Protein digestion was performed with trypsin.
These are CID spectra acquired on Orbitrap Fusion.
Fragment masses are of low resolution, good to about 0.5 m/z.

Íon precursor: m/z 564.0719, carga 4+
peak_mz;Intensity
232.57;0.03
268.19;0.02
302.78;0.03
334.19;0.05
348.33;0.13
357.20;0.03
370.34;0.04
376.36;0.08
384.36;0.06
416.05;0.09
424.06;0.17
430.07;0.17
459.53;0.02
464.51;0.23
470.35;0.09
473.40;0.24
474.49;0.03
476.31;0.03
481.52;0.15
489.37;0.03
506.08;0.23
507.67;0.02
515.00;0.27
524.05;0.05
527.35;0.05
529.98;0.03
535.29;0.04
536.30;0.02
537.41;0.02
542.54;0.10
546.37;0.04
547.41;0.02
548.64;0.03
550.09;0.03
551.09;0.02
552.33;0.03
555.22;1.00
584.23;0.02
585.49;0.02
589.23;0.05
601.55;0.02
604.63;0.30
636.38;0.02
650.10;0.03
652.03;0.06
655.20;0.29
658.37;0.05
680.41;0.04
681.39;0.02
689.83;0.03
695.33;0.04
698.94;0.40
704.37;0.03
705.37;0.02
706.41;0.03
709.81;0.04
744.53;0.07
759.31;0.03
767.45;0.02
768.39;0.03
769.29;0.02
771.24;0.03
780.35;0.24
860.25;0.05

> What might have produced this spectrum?
  (tmt)-PHAC(cam)YSTVFDK(tmt)LK(tmt)	high, 99%

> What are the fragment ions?
376.36	y1
489.37	y2
424.06	y3++
481.52	y4++
555.22	y5++
604.63	y6++
655.20	y7++
780.35	y9++
535.29	b3
695.33	b4
348.33	b4++
430.07	b5++
473.40	b6++
704.37	b10++
464.51	b6-H2O++ or b2
536.30	b3 M+1

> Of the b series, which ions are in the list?
b3, b4, b5, b6 and b10.

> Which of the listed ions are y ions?
y1, y2, y3, y4, y5, y6, y7 and y9.

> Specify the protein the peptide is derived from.
Albumin (ALB, P02769, Bos taurus), residues 389 to 401.

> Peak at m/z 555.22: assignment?
Identity of m/z 555.22: y5++ - the last 5 residues (FDKLK), charge 2+.